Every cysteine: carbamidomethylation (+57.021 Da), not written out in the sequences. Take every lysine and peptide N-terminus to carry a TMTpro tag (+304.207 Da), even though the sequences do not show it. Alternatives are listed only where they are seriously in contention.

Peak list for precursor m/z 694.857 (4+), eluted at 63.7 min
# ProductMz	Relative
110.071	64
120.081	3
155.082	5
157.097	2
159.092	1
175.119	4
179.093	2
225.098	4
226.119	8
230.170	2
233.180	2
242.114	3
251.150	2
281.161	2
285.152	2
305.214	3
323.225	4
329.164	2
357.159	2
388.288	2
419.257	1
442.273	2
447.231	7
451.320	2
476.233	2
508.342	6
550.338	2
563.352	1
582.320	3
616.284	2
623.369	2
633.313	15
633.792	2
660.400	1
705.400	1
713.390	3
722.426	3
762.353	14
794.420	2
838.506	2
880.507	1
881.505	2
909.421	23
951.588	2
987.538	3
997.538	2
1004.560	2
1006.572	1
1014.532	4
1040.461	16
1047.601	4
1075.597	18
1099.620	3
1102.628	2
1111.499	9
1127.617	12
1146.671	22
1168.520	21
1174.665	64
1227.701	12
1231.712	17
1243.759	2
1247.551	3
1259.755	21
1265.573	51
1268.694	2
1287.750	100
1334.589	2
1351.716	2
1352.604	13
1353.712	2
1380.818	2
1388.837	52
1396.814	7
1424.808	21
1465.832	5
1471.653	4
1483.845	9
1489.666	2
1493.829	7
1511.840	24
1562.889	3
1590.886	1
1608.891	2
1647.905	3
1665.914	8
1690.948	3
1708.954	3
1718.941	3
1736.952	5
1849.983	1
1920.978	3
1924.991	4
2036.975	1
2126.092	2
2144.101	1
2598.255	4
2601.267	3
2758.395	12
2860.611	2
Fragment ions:
b10: 1287.750
b9: 1174.665
imm H: 110.071
y11: 1265.573
b12: 1511.840
y7: 909.421
a9: 1146.671
a10: 1259.755
b11: 1424.808
y10: 1168.520
b8: 1075.597
y8: 1040.461
y5: 633.313
y6: 762.353
y12: 1352.604
a12: 1483.845
y9: 1111.499
b14: 1665.914
internal PAG: 226.119
a11: 1396.814
y4: 447.231
b12-H2O: 1493.829
internal PG: 155.082
b15: 1736.952
internal HS: 225.098
a8: 1047.601
y1: 175.119
y13-H2O: 1471.653
b3: 722.426
imm F: 120.081
y11-H2O: 1247.551
b14-H2O: 1647.905
a15: 1708.954
whole tag: 305.214
b15-H2O: 1718.941
internal SPG: 242.114
b7-NH3: 987.538
b18-H2O: 2126.092
internal PGAM: 357.159
y5-NH3: 616.284
b7: 1004.560
b13: 1608.891
y12-H2O: 1334.589
y13: 1489.666
internal LH: 251.150
y20-H2O: 2036.975
b16-H2O: 1849.983
b13-H2O: 1590.886
b1: 419.257
b18: 2144.101
b3-NH3: 705.400
imm W: 159.092
ID: NFRPAGGAVLHSPGAMFEWGSQR, secure
PTMs: only the fixed ones
Formula: C118[13C]7H187N35[15N]2O33S
Calculated monoisotopic mass: 2775.3988 Da
Matched intensity: 75%
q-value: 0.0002
Neutral mass: 2775.399 Da

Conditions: Sample organism: Rattus norvegicus. Experimental condition: material: hippocampus; time: aged (70 weeks old at start); tmt mix: ethanol gavage and water gavage rats; fraction: 12. Protease used: trypsin. Instrument for these spectra: Q Exactive HF.